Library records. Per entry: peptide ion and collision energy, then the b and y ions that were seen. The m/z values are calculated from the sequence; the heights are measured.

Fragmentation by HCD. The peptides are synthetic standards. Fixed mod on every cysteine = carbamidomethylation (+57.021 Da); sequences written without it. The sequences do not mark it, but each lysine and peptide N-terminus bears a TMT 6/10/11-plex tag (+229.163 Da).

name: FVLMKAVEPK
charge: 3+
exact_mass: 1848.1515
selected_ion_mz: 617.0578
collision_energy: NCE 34
mz_array: [376.276, 377.239, 473.328, 476.307, 539.348, 565.371, 574.867, 589.391, 602.371, 624.401, 630.891, 687.433, 688.922, 701.440, 720.432, 736.967, 772.477, 1376.838]
intensity_array: [35, 23, 75, 14, 33, 19, 33, 29, 38, 62, 19, 30, 100, 16, 8, 29, 15, 4]
ion: ["y1", "b1", "y2", "b2", "b5++", "y6++", "b6++", "b3", "y3", "b7++", "y7++", "y8++", "b8++", "y4", "b4", "y9++", "y5", "b8"]

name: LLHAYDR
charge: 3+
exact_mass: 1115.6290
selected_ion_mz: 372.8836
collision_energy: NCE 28
mz_array: [175.119, 290.146, 297.202, 331.156, 332.721, 343.254, 387.698, 453.209, 456.338, 471.766, 524.246, 593.397, 661.305]
intensity_array: [23, 6, 50, 18, 8, 41, 3, 37, 100, 4, 70, 4, 3]
ion: ["y1", "y2", "b3++", "y5++", "b4++", "b1", "y6++", "y3", "b2", "b6++", "y4", "b3", "y5"]

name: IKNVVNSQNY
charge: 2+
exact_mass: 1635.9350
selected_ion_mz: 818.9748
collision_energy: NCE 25
mz_array: [296.124, 343.254, 424.183, 506.850, 511.215, 563.871, 607.387, 625.258, 671.416, 700.512, 728.438, 814.555, 913.624, 1012.692, 1126.735, 1213.767, 1341.825]
intensity_array: [10, 5, 3, 23, 3, 21, 21, 2, 65, 4, 100, 4, 10, 17, 8, 5, 5]
ion: ["y2", "b1", "y3", "b5++", "y4", "b6++", "b7++", "y5", "b8++", "b2", "b9++", "b3", "b4", "b5", "b6", "b7", "b8"]

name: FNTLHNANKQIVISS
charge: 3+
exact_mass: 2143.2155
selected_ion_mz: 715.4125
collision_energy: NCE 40
mz_array: [106.050, 193.082, 377.239, 421.740, 478.761, 491.282, 514.280, 592.329, 594.861, 705.413, 749.930, 813.959, 842.472, 956.515, 1027.552, 1141.595, 1188.715]
intensity_array: [2, 8, 10, 47, 55, 26, 21, 83, 2, 100, 7, 9, 8, 2, 1, 1, 1]
ion: ["y1", "y2", "b1", "b5++", "b6++", "b2", "b7++", "b3", "y9++", "b4", "b9++", "b10++", "b5", "b6", "b7", "b8", "y9"]

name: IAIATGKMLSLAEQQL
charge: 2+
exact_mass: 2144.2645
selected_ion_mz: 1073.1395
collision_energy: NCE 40
mz_array: [132.102, 260.160, 343.254, 414.291, 527.375, 598.413, 622.894, 679.436, 699.460, 722.952, 756.482, 779.494, 815.012, 879.534, 943.563, 1113.740, 1244.780, 1444.896]
intensity_array: [3, 3, 79, 100, 50, 34, 30, 26, 13, 47, 8, 17, 19, 14, 4, 6, 7, 4]
ion: ["y1", "y2", "b1", "b2", "b3", "b4", "b8++", "b9++", "b5", "b10++", "b6", "b11++", "b12++", "b13++", "b14++", "b7", "b8", "b10"]

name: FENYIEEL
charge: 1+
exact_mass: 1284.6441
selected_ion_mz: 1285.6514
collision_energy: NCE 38
mz_array: [132.102, 377.239, 506.281, 620.324, 783.387, 896.472, 1025.514, 1154.557]
intensity_array: [2, 42, 62, 100, 56, 15, 10, 3]
ion: ["y1", "b1", "b2", "b3", "b4", "b5", "b6", "b7"]